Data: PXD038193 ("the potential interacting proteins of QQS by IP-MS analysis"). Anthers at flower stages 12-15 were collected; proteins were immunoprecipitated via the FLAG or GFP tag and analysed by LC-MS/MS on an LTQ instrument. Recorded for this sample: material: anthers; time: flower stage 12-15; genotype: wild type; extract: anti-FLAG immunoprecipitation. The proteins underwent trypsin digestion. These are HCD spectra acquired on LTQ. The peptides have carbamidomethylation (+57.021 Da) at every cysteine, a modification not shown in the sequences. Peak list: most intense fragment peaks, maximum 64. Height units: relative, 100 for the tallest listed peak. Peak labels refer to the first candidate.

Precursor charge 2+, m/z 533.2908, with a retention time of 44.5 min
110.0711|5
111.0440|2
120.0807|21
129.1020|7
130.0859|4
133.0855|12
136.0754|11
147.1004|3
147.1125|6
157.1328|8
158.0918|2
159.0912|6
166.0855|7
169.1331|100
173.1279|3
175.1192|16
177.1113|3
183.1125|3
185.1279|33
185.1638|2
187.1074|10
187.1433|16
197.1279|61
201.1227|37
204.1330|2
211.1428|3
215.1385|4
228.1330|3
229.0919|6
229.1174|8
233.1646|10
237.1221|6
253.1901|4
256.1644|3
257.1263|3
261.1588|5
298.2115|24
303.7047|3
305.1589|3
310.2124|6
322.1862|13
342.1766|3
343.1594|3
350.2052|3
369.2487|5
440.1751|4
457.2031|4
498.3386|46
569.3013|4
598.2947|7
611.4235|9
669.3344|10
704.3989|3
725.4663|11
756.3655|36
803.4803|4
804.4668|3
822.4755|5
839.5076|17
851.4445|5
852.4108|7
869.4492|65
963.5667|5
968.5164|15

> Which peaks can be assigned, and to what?
- imm(F), 120.0807
- y1-NH3, 158.0918
- a2, 169.1331
- LS-CO internal, 173.1279
- y1, 175.1192
- LS-H2O internal, 183.1125
- b2, 197.1279
- LS internal, 201.1227
- y2-NH3, 305.1589
- b3, 310.2124
- y2, 322.1862
- y4, 598.2947
- y5, 669.3344
- y6, 756.3655
- y7-H2O, 851.4445
- y7, 869.4492
- y8, 968.5164

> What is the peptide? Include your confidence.
PVLSAFEFR (0.99)